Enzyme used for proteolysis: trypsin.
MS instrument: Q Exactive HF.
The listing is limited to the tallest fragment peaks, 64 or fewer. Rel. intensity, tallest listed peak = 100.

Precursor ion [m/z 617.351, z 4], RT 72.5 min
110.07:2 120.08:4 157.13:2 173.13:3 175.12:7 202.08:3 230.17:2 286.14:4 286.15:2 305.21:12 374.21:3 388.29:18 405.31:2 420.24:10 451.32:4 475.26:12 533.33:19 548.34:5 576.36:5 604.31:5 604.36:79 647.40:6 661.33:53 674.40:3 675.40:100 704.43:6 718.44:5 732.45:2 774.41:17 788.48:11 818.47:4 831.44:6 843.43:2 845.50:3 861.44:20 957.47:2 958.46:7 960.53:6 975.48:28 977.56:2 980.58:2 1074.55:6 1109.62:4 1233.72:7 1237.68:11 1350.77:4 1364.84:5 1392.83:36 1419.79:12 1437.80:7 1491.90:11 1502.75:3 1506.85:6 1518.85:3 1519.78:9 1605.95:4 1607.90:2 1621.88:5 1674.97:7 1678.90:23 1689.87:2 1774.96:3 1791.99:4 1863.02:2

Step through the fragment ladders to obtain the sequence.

Precursor: m/z 617.351; charge: 4+; neutral mass: 2465.375 Da.

Starting from water plus a proton (19.018), the y series reads from the C-terminus:
y1 175.12: +156.10 = R
y3 374.21: +199.09 = a mass that would fit A + Q
y4 475.26: +101.05 = T
y5 604.31: +129.05 = E
y6 661.33: +57.02 = G
y7 774.41: +113.08 = L/I
y8 861.44: +87.03 = S
y9 975.48: +114.04 = N
y10 1074.55: +99.07 = V
y11 1506.85: +432.30 = K(+304.21)
y12 1621.88: +115.03 = D
y13 1678.90: +57.02 = G
y14 1791.99: +113.09 = L/I
y15 1863.02: +71.03 = A
MH+ exceeds the last y ion by 603.36, corresponding to a mass that would fit L/I + W, after taking off the terminal +304.21

In the b series, reading runs from the N-terminus and begins at a proton (1.007):
b1 420.24: +419.23 = D with the terminal +304.21
b2 533.33: +113.09 = L/I
b3 604.36: +71.03 = A
b4 675.40: +71.04 = A
b5 788.48: +113.08 = L/I
b6 845.50: +57.02 = G
b7 960.53: +115.03 = D
b8 1392.83: +432.30 = K(+304.21)
b9 1491.90: +99.07 = V
b10 1605.95: +114.05 = N

Reading, N- to C-terminus: [+304.2071]-DLAALGDK[+304.2071]VNSLGET<199.09>R (unresolved stretches are given as masses). Leu and Ile weigh the same, so both are written L.

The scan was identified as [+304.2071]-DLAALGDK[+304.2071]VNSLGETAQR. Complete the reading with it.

199.09 Da is AQ, whose residues add up to 199.096.
Its calculated mass is 2465.373 Da, and the precursor gives 2465.375.

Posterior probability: 0.99
Peak identities: y1+ at 175.12 | y3+ at 374.21 | y4+ at 475.26 | y5+ at 604.31 | y6+ at 661.33 | y7+ at 774.41 | y8+ at 861.44 | y9+ at 975.48 | y10+ at 1074.55 | y11+ at 1506.85 | y12+ at 1621.88 | y13+ at 1678.90 | y14+ at 1791.99 | y15+ at 1863.02 | b1+ at 420.24 | b2+ at 533.33 | b3+ at 604.36 | b4+ at 675.40 | b5+ at 788.48 | b6+ at 845.50 | b7+ at 960.53 | b8+ at 1392.83 | b9+ at 1491.90 | b10+ at 1605.95 | y2-NH3+ at 286.15 | y8-H2O+ at 843.43 | y9-H2O+ at 957.47 | y9-NH3+ at 958.46 | y13-NH3++ at 831.44 | y14-NH3+ at 1774.96 | b11-H2O+ at 1674.97 | a3+ at 576.36 | a4+ at 647.40 | a8+ at 1364.84 | int(NS) at 202.08 | int(LGD) at 286.14 | int(DK[+304.2071]) at 548.34 | int(GDK[+304.2071]V) at 704.43 | int(LGDK[+304.2071]) at 718.44 | whole tag at 305.21